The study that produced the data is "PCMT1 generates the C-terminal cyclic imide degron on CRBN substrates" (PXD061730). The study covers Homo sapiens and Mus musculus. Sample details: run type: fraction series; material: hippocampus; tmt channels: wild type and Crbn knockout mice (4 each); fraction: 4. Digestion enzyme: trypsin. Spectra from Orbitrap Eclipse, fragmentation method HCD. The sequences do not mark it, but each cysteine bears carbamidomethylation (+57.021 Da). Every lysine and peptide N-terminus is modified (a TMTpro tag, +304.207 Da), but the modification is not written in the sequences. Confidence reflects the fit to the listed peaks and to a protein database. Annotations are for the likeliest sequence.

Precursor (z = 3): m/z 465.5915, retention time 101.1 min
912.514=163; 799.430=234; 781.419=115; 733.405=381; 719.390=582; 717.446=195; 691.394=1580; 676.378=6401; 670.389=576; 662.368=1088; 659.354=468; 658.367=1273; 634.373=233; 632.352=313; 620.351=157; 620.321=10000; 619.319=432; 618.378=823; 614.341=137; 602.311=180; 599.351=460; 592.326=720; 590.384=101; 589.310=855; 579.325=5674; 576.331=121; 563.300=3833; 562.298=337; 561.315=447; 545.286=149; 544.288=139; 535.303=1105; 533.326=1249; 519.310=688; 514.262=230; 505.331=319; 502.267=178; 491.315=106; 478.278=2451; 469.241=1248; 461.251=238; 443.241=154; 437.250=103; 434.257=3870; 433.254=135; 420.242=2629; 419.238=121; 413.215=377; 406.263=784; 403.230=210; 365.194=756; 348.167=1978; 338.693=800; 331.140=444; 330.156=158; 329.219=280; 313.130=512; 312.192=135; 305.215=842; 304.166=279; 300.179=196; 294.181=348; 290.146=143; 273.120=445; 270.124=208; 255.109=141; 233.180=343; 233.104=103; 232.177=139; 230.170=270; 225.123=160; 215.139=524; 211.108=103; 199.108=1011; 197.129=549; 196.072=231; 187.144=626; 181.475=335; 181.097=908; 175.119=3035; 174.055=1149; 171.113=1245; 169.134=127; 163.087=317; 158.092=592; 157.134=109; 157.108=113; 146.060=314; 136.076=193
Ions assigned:
620.32,b3
676.38,y5
579.33,y4
434.26,b1
563.30,b2
175.12,y1
478.28,y3
348.17,y2-NH3
691.39,a4
658.37,y5-H2O
171.11,int(PT-CO)
535.30,a2
199.11,int(PT)
181.10,int(PT-H2O)
305.22,tag ion
338.69,y5^2+
406.26,a1
365.19,y2
592.33,a3
187.14,int(TL-CO)
158.09,y1-NH3
719.39,b4
197.13,int(VP)
215.14,int(TL)
659.35,y5-NH3
561.32,y4-H2O
294.18,int(PTL-H2O)
562.30,y4-NH3
304.17,int(LW(+3.99))
461.25,y3-NH3
602.31,b3-H2O
502.27,int(PTLW(+3.99))
545.29,b2-H2O
312.19,int(PTL)
169.13,int(VP-CO)
157.11,y1-H2O
Peptide call: EEGVPTLW(+3.99)R
Conf.: 90%
Formula: C56[13C]7H100N14[15N]2O19; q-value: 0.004; Source protein: Mitochondrial 2-oxoglutarate/malate carrier protein (Slc25a11, Q9CR62); Protein's organism: Mus musculus; Neutral mass: 1393.753 Da; Order taken from the database: none